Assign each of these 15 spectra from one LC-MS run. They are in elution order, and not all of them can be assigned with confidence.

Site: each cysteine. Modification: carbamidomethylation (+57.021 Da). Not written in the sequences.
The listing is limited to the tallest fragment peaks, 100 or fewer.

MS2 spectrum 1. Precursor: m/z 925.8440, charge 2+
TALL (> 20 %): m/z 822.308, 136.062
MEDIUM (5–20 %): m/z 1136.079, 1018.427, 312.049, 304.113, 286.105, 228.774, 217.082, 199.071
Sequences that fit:
  ESSESSQT[Phospho]IDDNDSEK - 0.50
  ESSESS[Phospho]QTIDDNDSEK - 0.15
  ESSESSQTIDDNDS[Phospho]EK - 0.10
  ESS[Phospho]ESSQTIDDNDSEK - 0.05
These differ only in where the modification sits.
Explained peaks for the first candidate: 199.071 b2-H2O | 217.082 b2 | 286.105 b3-H2O | 304.113 b3 | 822.308 y7 | 1018.427 y9-H3PO4

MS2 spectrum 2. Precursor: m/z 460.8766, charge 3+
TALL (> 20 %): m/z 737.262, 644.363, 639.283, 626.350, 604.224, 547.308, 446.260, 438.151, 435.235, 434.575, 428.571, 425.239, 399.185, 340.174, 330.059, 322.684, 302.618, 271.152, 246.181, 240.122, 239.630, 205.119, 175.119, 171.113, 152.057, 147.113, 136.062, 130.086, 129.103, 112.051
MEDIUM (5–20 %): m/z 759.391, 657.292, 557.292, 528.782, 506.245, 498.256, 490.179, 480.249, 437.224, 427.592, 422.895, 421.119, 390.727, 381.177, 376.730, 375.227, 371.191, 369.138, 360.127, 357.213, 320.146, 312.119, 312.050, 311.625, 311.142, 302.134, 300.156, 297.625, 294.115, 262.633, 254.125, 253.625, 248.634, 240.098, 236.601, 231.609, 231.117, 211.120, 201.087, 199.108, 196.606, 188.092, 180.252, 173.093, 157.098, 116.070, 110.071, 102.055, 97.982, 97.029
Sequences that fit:
  NRS[Phospho]PSDPTAEVK - 0.99
Modified residues: phosphorylation on S3
Precursor error: -0.2 ppm
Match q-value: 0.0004
Protein's organism: Caenorhabditis elegans
Explained peaks: 102.055 imm E | 129.103 y1-H2O | 130.086 y1-NH3 | 147.113 y1 | 171.113 PT-CO internal | 173.093 TA internal | 199.108 PT internal | 201.087 AE internal | 246.181 y2 | 254.125 b2-NH3 | 262.633 b5-H3PO4++ | 271.152 b2 | 300.156 AEV internal | 302.134 TAE internal | 302.618 b5-H2O++ | 311.625 b5++ | 320.146 b6-H3PO4++ | 322.684 y6++ | 340.174 b3-H3PO4 | 357.213 y3-H2O | 360.127 b6-H2O++ | 369.138 b6++ | 371.191 y7-H2O++ | 375.227 y3 | 399.185 PTAE internal | 421.119 b3-NH3 | 437.224 b4-H3PO4 | 438.151 b3 | 446.260 y4 | 498.256 PTAEV internal | 547.308 y5 | 604.224 b5-H2O | 626.350 y6-H2O | 639.283 b6-H3PO4 | 644.363 y6 | 737.262 b6 | 759.391 y7

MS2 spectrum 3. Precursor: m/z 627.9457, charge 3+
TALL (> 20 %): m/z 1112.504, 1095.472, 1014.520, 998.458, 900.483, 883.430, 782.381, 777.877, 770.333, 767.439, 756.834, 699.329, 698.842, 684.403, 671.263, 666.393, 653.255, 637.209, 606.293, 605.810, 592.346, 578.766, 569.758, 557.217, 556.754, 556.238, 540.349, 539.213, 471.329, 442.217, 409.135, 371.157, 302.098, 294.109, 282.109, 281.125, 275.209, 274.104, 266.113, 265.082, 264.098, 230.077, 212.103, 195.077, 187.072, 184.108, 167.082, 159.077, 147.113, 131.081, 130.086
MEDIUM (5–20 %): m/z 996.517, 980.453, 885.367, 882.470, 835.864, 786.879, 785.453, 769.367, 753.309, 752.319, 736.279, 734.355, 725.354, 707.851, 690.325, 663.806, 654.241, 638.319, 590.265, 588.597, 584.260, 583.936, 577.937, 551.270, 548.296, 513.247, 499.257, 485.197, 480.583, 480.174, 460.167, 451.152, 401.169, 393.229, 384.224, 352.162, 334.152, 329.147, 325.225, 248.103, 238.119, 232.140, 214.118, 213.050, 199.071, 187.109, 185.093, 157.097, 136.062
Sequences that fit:
  NPSADADVNDTGSS[Phospho]PVKK - 0.85
  PNSADADVNDTGSS[Phospho]PVKK - 0.15
Two adjacent residues could be the other way round.
Modified residues: phosphorylation on S14
Precursor error: -0.0 ppm
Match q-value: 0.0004
Protein's organism: Caenorhabditis elegans
Explained peaks for the first candidate: 130.086 y1-NH3 | 131.081 SA-CO internal | 147.113 y1 | 157.097 PS-CO internal | 159.077 SA internal | 167.082 PS-H2O internal | 184.108 a2 | 185.093 PS internal | 187.072 AD internal | 195.077 b2-NH3 | 212.103 b2 | 214.118 VN internal | 230.077 ND internal | 274.104 SAD internal | 275.209 y2 | 281.125 b3-H2O | 282.109 b3-NH3 | 302.098 DAD internal | 325.225 PVK internal | 329.147 DVN internal | 352.162 b4-H2O | 371.157 PSAD internal | 393.229 y8-H3PO4++ | 401.169 DADV internal | 442.217 y8++ | 471.329 y4 | 485.197 b5 | 539.213 b6-NH3 | 540.349 y5-H3PO4 | 556.238 b6 | 556.754 y10++ | 557.217 PSADAD internal | 606.293 y11++ | 653.255 b7-H2O | 654.241 b7-NH3 | 663.806 y12++ | 671.263 b7 | 684.403 y7-H3PO4 | 699.329 y13++ | 707.851 y14-H3PO4++ | 725.354 y6 | 752.319 b8-H2O | 753.309 b8-NH3 | 756.834 y14++ | 770.333 b8 | 782.381 y7 | 785.453 y8-H3PO4 | 786.879 y16-H3PO4++ | 835.864 y16++ | 883.430 y8 | 900.483 y9-H3PO4 | 980.453 y9-H2O | 998.458 y9 | 1014.520 y10-H3PO4 | 1095.472 y10-NH3 | 1112.504 y10

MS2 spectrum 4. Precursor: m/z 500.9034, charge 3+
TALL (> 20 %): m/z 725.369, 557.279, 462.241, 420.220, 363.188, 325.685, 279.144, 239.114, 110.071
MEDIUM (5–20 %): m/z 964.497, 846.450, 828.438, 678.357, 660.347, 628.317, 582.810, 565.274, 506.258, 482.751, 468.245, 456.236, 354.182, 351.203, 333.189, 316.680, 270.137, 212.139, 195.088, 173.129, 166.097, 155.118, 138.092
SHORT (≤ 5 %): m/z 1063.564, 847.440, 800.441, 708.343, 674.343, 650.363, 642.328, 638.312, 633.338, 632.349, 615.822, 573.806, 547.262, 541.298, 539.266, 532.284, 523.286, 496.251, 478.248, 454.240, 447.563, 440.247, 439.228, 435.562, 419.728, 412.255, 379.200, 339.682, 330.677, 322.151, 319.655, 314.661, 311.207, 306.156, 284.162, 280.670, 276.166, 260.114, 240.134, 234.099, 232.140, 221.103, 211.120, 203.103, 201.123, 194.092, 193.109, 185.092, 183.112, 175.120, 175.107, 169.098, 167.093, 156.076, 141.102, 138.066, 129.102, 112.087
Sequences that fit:
  HTTVGS[Phospho]IPAHSTGR - 0.99
Modified residues: phosphorylation on S6
Precursor error: +0.1 ppm
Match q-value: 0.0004
Protein's organism: Caenorhabditis elegans
Explained peaks: 110.071 imm H | 112.087 imm R-NH3 | 141.102 PA-CO internal | 169.098 PA internal | 173.129 TV-CO internal | 175.107 TT-CO internal | 175.120 y1 | 183.112 TV-H2O internal | 185.092 TT-H2O internal | 201.123 TV internal | 203.103 TT internal | 211.120 a2 | 221.103 b2-H2O | 232.140 y2 | 239.114 b2 | 270.137 y5-H2O++ | 279.144 y5++ | 306.156 PAH internal | 314.661 y6++ | 322.151 b3-H2O | 333.189 y3 | 339.682 b7-H3PO4++ | 354.182 y7-H2O++ | 363.188 y7++ | 419.728 y8++ | 420.220 y4 | 439.228 b4 | 454.240 y9-H3PO4++ | 468.245 precursor-H3PO4+++ | 482.751 y10-H3PO4++ | 496.251 b5 | 532.284 y11-H3PO4++ | 539.266 y5-H2O | 557.279 y5 | 565.274 b6-H3PO4 | 582.810 y12-H3PO4++ | 628.317 y6 | 633.338 y13-H3PO4++ | 678.357 b7-H3PO4 | 708.343 y7-NH3 | 725.369 y7 | 846.450 b9-H3PO4 | 964.497 y10-H3PO4 | 1063.564 y11-H3PO4

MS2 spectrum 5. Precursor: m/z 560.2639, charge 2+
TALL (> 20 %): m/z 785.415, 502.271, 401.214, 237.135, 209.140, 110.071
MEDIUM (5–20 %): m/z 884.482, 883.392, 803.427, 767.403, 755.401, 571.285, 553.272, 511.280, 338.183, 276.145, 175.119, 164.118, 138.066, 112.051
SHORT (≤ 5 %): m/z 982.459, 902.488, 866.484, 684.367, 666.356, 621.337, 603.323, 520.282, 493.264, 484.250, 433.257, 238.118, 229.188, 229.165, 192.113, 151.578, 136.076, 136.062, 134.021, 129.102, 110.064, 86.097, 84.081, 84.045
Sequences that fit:
  HVTIS[Phospho]TPER - 0.55
  HVTIST[Phospho]PER - 0.45
These differ only in where the modification sits.
Protein's organism: Caenorhabditis elegans
Explained peaks for the first candidate: 84.045 imm E-H2O | 86.097 imm L/I | 110.071 imm H | 175.119 y1 | 209.140 a2 | 237.135 b2 | 338.183 b3 | 401.214 y3 | 433.257 b4-H2O | 484.250 y4-H2O | 511.280 precursor-H3PO4++ | 571.285 y5-H3PO4 | 621.337 b6-H3PO4 | 684.367 y6-H3PO4 | 785.415 y7-H3PO4 | 883.392 y7 | 884.482 y8-H3PO4 | 982.459 y8

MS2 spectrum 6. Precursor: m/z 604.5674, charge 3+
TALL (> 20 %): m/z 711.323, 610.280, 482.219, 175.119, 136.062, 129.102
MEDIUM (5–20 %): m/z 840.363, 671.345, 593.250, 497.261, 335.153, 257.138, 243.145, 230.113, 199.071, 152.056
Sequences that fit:
  KNS[Phospho]ESSDGSETQFCR - 0.30
  KNSESS[Phospho]DGSETQFCR - 0.25
  KNSES[Phospho]SDGSETQFCR - 0.25
  KNSESSDGS[Phospho]ETQFCR - 0.15
These differ only in where the modification sits.
Protein's organism: Caenorhabditis elegans
Explained peaks for the first candidate: 175.119 y1 | 230.113 TQ internal | 243.145 b2 | 335.153 y2 | 482.219 y3 | 593.250 y4-NH3 | 610.280 y4 | 711.323 y5 | 840.363 y6

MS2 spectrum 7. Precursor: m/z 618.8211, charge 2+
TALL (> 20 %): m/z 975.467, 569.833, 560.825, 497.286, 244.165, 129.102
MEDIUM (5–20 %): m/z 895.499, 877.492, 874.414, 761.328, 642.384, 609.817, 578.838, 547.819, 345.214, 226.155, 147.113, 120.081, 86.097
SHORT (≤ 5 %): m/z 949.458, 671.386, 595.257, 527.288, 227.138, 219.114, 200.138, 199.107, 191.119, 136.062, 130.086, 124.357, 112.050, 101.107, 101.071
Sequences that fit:
  LSRAS[Phospho]PSLTPK - 0.70
  LS[Phospho]RASPSLTPK - 0.15
These differ only in where the modification sits.
Protein's organism: Caenorhabditis elegans
Explained peaks for the first candidate: 86.097 imm L/I | 101.107 imm K | 129.102 y1-H2O | 130.086 y1-NH3 | 147.113 y1 | 199.107 TP internal | 226.155 y2-H2O | 227.138 y2-NH3 | 244.165 y2 | 345.214 y3 | 497.286 b5-H3PO4 | 569.833 precursor-H3PO4++ | 595.257 b5 | 609.817 precursor-H2O++ | 642.384 y6 | 761.328 b7-H2O | 874.414 b8-H2O | 895.499 b9-H3PO4 | 975.467 b9-H2O

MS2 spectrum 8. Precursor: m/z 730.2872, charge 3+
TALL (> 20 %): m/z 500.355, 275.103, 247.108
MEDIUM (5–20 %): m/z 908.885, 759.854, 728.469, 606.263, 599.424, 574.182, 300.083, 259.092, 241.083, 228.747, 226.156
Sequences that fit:
  [Gln->pyro-Glu]-QYDS[Phospho]DGDDDEEEEVPKKK - 0.90
Modified residues: cyclisation to pyroglutamate on the N-terminus and phosphorylation on S4
Precursor error: +1.3 ppm
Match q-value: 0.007
Protein's organism: Caenorhabditis elegans
Explained peaks: 226.156 PK internal | 241.083 EE-H2O internal | 247.108 a2 | 259.092 EE internal | 275.103 b2 | 500.355 y4 | 574.182 b5-H3PO4 | 599.424 y5 | 728.469 y6 | 908.885 y16-H3PO4++

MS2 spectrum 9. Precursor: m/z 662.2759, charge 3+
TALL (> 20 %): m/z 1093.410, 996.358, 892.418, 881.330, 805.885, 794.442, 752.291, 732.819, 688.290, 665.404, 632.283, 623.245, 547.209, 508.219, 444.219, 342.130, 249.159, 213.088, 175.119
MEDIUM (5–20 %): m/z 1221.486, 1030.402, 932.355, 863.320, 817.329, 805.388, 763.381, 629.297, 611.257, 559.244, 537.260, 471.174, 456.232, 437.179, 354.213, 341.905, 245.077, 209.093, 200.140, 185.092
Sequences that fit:
  KAAT[Phospho]PTLEPDEEDAM[Oxidation]DR - 0.98
Modified residues: phosphorylation on T4 and oxidation on M15
Precursor error: -3.7 ppm
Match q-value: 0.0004
Protein's organism: Caenorhabditis elegans
Explained peaks: 175.119 y1 | 185.092 PD-CO internal | 200.140 b2 | 213.088 PD internal | 245.077 DE internal | 342.130 EPD internal | 354.213 b4-H3PO4 | 437.179 y3 | 444.219 y4-CH4SO | 471.174 EPDE internal | 508.219 y4 | 547.209 y9++ | 559.244 y5-CH4SO | 623.245 y5 | 632.283 b6-H2O | 665.404 b7-H3PO4 | 688.290 y6-CH4SO | 752.291 y6 | 763.381 b7 | 794.442 b8-H3PO4 | 817.329 y7-CH4SO | 863.320 y7-H2O | 881.330 y7 | 892.418 b8 | 932.355 y8-CH4SO | 996.358 y8 | 1093.410 y9

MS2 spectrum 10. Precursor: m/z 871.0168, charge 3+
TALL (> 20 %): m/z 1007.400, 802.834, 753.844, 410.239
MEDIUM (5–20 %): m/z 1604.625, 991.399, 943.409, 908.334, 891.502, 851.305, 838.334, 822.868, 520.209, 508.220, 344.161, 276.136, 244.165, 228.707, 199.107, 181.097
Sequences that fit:
  KM[Oxidation]EDSEDGVPTYCSNDMKPS[Phospho]PK - 0.90
Modified residues: oxidation on M2 and phosphorylation on S20
Precursor error: -1.5 ppm
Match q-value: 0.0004
Protein's organism: Caenorhabditis elegans
Explained peaks: 181.097 PT-H2O internal | 199.107 PT internal | 244.165 y2 | 276.136 b2 | 410.239 y4-H3PO4 | 508.220 y4 | 520.209 b4 | 753.844 y13-H3PO4++ | 802.834 y13++ | 851.305 b7 | 908.334 b8 | 1007.400 b9 | 1604.625 y13

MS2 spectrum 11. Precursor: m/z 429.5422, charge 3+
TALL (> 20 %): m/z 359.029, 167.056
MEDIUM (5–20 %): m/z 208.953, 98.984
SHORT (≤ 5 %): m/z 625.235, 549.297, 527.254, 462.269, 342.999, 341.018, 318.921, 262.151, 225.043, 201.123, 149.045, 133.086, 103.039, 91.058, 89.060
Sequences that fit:
  S[Phospho]RSVDLSSISR - 0.55
  SRS[Phospho]VDLSSISR - 0.35
These differ only in where the modification sits.
Protein's organism: Caenorhabditis elegans
Explained peaks for the first candidate: 262.151 y2 | 462.269 y4 | 527.254 b5-H3PO4 | 549.297 y5 | 625.235 b5

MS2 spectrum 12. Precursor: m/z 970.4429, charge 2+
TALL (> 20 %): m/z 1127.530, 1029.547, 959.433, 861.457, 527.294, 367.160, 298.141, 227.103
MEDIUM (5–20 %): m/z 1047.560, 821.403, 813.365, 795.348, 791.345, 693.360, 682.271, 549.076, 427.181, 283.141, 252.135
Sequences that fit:
  EDAPEASIPAPAPS[Phospho]PPASR - 0.60
Explained peaks: 227.103 PE internal | 298.141 APE internal | 527.294 y5 | 682.271 b7-H2O | 693.360 y7-H3PO4 | 791.345 y7 | 795.348 b8-H2O | 813.365 b8 | 861.457 y9-H3PO4 | 959.433 y9 | 1029.547 y11-H3PO4 | 1127.530 y11

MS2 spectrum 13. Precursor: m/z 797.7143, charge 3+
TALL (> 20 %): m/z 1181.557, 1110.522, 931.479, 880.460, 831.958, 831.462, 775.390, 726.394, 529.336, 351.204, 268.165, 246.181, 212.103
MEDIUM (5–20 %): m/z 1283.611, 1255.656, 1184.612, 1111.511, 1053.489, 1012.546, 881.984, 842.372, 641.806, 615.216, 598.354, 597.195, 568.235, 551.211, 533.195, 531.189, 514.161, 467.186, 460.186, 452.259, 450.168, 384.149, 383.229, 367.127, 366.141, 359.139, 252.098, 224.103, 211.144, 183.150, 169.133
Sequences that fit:
  DGPNM[Oxidation]TPLPVATAGGGDKS[Phospho]PSVVK - 0.98
Modified residues: oxidation on M5 and phosphorylation on S19
Precursor error: +0.9 ppm
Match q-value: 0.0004
Protein's organism: Caenorhabditis elegans
Explained peaks: 183.150 PL-CO internal | 211.144 PL internal | 212.103 PN internal | 246.181 y2 | 252.098 b3-H2O | 268.165 PVA internal | 359.139 PNM[Oxidation] internal | 366.141 b4-H2O | 367.127 b4-NH3 | 383.229 PSVV internal | 384.149 b4 | 460.186 PNM[Oxidation]T internal | 467.186 b5-CH4SO | 514.161 b5-NH3 | 529.336 y5 | 531.189 b5 | 568.235 b6-CH4SO | 598.354 y6-H3PO4 | 615.216 b6-NH3 | 641.806 y13++ | 726.394 y16-H3PO4++ | 775.390 y16++ | 831.462 y18-H3PO4++ | 831.958 y18-H3PO4++ M+1 | 842.372 b8 | 880.460 y18++ | 881.984 y19-H3PO4++ | 1012.546 y11-H3PO4 | 1053.489 y10 | 1110.522 y11 | 1181.557 y12 | 1184.612 y13-H3PO4 | 1255.656 y14-H3PO4

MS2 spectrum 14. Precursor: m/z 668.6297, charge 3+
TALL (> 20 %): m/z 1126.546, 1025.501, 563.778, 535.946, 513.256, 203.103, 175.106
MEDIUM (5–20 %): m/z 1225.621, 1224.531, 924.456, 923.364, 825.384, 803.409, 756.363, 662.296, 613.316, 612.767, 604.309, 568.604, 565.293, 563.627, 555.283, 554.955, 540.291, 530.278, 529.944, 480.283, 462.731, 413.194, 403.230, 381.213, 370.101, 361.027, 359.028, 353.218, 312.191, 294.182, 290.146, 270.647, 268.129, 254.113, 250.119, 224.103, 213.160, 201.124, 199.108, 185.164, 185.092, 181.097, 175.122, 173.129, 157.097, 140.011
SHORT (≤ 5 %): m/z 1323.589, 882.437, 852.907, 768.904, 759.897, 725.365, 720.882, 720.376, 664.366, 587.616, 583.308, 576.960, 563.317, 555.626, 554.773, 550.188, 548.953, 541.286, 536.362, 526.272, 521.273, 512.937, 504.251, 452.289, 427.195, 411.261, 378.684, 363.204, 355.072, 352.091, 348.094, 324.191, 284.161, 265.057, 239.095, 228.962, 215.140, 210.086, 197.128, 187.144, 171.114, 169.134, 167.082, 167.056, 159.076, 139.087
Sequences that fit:
  TTS[Phospho]PTIVTTVS[Phospho]SEHLDR - 0.50
  T[Phospho]TSPTIVTTVS[Phospho]SEHLDR - 0.30
  TT[Phospho]SPTIVTTVS[Phospho]SEHLDR - 0.15
These differ only in where the modification sits.
Protein's organism: Caenorhabditis elegans
Explained peaks for the first candidate: 171.114 PT-CO internal | 173.129 VT-CO internal | 175.106 a2 | 175.122 y1 | 181.097 PT-H2O internal | 185.092 b2-H2O | 185.164 IV-CO internal | 187.144 TI-CO internal | 197.128 TI-H2O internal | 199.108 PT internal | 201.124 VT internal | 203.103 b2 | 213.160 IV internal | 215.140 TI internal | 265.057 S[Phospho]P internal | 270.647 y4++ | 290.146 y2 | 294.182 PTI-H2O internal | 312.191 PTI internal | 352.091 b3-H2O | 370.101 b3 | 378.684 y6++ | 403.230 y3 | 411.261 PTIV internal | 413.194 y7-H3PO4++ | 462.731 y8-H3PO4++ | 513.256 y9-H3PO4++ | 540.291 y4 | 550.188 b5-H2O | 563.778 y10-H3PO4++ | 583.308 b6-H3PO4 | 612.767 y10++ | 613.316 y11-H3PO4++ | 662.296 y11++ | 720.376 y13-H3PO4++ | 720.882 y13-H3PO4++ M+1 | 756.363 y6 | 768.904 y14-H3PO4++ | 825.384 y7-H3PO4 | 923.364 y7 | 924.456 y8-H3PO4 | 1025.501 y9-H3PO4 | 1126.546 y10-H3PO4 | 1224.531 y10 | 1225.621 y11-H3PO4 | 1323.589 y11

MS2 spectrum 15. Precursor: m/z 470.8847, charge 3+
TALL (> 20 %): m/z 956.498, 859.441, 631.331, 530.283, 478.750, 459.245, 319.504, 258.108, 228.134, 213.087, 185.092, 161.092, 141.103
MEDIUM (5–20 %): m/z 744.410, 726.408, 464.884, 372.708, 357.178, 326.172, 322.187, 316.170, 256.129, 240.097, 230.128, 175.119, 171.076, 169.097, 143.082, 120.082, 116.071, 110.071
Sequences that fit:
  TS[Phospho]SVPDLTAHFR - 0.75
  T[Phospho]SSVPDLTAHFR - 0.15
  TSS[Phospho]VPDLTAHFR - 0.05
These differ only in where the modification sits.
Protein's organism: Caenorhabditis elegans
Explained peaks for the first candidate: 110.071 imm H | 120.082 imm F | 171.076 b2-H3PO4 | 175.119 y1 | 185.092 PD-CO internal | 213.087 PD internal | 230.128 y3++ | 258.108 b3-H3PO4 | 316.170 y5++ | 322.187 y2 | 326.172 PDL internal | 357.178 b4-H3PO4 | 372.708 y6++ | 459.245 y3 | 464.884 precursor-H2O+++ | 478.750 y8++ | 530.283 y4 | 631.331 y5 | 726.408 y6-H2O | 744.410 y6 | 859.441 y7 | 956.498 y8

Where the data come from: The sample was obtained from Caenorhabditis elegans. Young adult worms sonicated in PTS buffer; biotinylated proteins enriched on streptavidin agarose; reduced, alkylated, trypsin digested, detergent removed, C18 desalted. Sample conditions: material: whole animals, neuronal proteins labelled by TurboID; genotype: pkc-1(nj3) loss of function; pan-neuronal TurboID; time: young adult; extract: streptavidin-enriched proteins, phosphopeptides. Digest: trypsin. Instrument: Q Exactive HF (fragmentation by HCD).